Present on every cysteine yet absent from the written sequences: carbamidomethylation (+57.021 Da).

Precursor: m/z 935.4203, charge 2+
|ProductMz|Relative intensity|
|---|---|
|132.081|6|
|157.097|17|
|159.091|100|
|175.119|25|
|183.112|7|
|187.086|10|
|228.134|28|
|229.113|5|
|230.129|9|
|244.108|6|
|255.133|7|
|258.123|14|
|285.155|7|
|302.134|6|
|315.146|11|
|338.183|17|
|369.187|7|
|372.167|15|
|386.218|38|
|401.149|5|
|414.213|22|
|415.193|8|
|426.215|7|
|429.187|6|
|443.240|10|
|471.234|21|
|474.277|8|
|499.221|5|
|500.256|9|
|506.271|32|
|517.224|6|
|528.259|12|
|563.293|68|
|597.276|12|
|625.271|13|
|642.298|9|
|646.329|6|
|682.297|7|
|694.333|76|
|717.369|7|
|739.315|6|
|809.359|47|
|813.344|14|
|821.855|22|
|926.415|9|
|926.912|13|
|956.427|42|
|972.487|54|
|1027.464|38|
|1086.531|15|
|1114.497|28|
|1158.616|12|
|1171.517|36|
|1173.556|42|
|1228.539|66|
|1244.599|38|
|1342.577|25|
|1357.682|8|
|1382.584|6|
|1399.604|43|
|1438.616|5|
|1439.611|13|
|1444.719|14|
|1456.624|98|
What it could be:
* VGAWGGNGGSAFDMGPAYR | 99%
Modifications: none; Theoretical neutral mass: 1868.8264 Da; Precursor mass error: -0.2 ppm; Intensity explained: 77%; Cleavages seen: 16 of 18; Order not fixed by the main ion series: V1-G2, P16-A17
Annotated peaks: {"y1": 175.119, "y2": 338.183, "y4": 506.271, "y5": 563.293, "y6": 694.333, "y7": 809.359, "y8": 956.427, "y9": 1027.464, "y10": 1114.497, "y11": 1171.517, "y12": 1228.539, "y13": 1342.577, "y14": 1399.604, "y15": 1456.624, "y16²⁺": 821.855, "b2": 157.097, "b3": 228.134, "b4": 414.213, "b5": 471.234, "b6": 528.259, "b7": 642.298, "y14-NH3": 1382.584, "y15-H2O": 1438.616, "y15-NH3": 1439.611, "y16-NH3²⁺": 813.344, "b7-NH3": 625.271, "b8-NH3": 682.297, "b9-NH3": 739.315, "a4": 386.218, "a5": 443.240, "precursor-H2O²⁺": 926.415, "precursor-NH3²⁺": 926.912, "AW-CO internal": 230.129, "WG internal": 244.108, "AW internal": 258.123, "GAW internal": 315.146, "GAWG internal": 372.167, "DMGP internal": 401.149, "imm W": 159.091}

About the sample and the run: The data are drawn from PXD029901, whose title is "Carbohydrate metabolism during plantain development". Sample organism: Musa AAB Group. Fruit pulp proteomes of two plantain banana cultivars were followed from bunch emergence to maturity to study starch and sugar synthesis and breakdown. Five plants per cultivar were sampled repeatedly, one fruit per plant, at successive weeks after bunch emergence (6 to 12 weeks analysed by proteomics), combined with metabolite quantification and flux modelling. Sample conditions: material: fruit pulp; extract: phenol extraction, ammonium acetate precipitation, tryptic digest. Protein cleavage by trypsin. Analysis was carried out on Q Exactive.